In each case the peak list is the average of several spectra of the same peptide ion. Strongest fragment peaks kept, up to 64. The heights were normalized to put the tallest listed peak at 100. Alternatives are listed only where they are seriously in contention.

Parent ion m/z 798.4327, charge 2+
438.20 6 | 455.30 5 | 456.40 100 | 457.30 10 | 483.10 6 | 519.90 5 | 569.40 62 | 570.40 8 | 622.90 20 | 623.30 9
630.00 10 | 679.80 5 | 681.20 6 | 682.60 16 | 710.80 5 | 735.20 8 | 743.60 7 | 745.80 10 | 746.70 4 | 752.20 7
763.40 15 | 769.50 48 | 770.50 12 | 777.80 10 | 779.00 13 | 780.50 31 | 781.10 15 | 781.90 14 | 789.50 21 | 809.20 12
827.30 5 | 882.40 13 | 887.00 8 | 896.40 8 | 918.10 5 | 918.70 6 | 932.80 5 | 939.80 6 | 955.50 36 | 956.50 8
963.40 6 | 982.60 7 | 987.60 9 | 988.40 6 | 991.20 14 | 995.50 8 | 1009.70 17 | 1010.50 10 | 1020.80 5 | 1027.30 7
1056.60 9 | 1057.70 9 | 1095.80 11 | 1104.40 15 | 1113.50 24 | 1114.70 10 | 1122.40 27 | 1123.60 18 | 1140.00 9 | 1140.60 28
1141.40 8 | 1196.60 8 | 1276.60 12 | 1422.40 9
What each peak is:
y4: 456.40
y5 +I: 569.40
y6 +I: 682.60
y7 +S: 769.50
y8 +W: 955.50
y9 +T: 1056.60
y10 +G: 1113.50
y11 +Y: 1276.60
b4: 483.10
b7 +GTW: 827.30
b10 +SII: 1140.60
y4-18: 438.20
b6-18: 623.30
b8-18: 896.40
a4: 455.30
precursor-18^2: 789.50
y4+i: 457.30
y5+i: 570.40
y7+i: 770.50
y8+i: 956.50
y10+i: 1114.70
b10+i: 1141.40
Top candidate: YGVYGTWSIIPALR
How sure: 99%
Calculated monoisotopic mass: 1594.8508 Da | From protein: Uncharacterized alpha-1,2-galactosyltransferase C8D2.17 (pi048, O13640) | Residues the ladder does not order: Y1-V3, P11-R14

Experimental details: Source organism: Schizosaccharomyces pombe. Fragmentation method: CID. Fragment tolerance: 0.5 m/z.